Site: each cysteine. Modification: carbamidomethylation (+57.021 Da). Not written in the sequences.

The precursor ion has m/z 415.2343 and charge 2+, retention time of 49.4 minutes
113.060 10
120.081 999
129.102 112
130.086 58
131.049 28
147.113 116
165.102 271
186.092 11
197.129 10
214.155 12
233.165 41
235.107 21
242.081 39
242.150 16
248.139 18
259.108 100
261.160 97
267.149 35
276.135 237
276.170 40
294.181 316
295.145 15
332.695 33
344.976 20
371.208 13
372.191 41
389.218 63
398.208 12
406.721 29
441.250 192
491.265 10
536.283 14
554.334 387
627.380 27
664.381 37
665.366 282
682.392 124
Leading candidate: FQIFFK - high
Modified residues: none
Molecular formula: C44H60N8O8
Explained intensity: 86%
Precursor neutral mass: 828.454 Da
Order not shown by the fragments: none
Peak annotations: 120.081 immonium F, 129.102 y1-H2O, 130.086 y1-NH3, 147.113 y1, 214.155 internal QI-CO, 233.165 internal IF-CO, 242.150 internal QI, 248.139 a2, 259.108 b2-NH3, 261.160 internal IF, 267.149 internal FF-CO, 276.135 b2, 276.170 y2-H2O, 294.181 y2, 295.145 internal FF, 371.208 b3-H2O, 372.191 b3-NH3, 389.218 b3, 406.721 parent-NH3²⁺, 441.250 y3, 536.283 b4, 554.334 y4, 665.366 y5-NH3, 682.392 y5

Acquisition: Sampled organism(s): Homo sapiens. Digestion of the proteins employed trypsin. Fragmentation was done with HCD.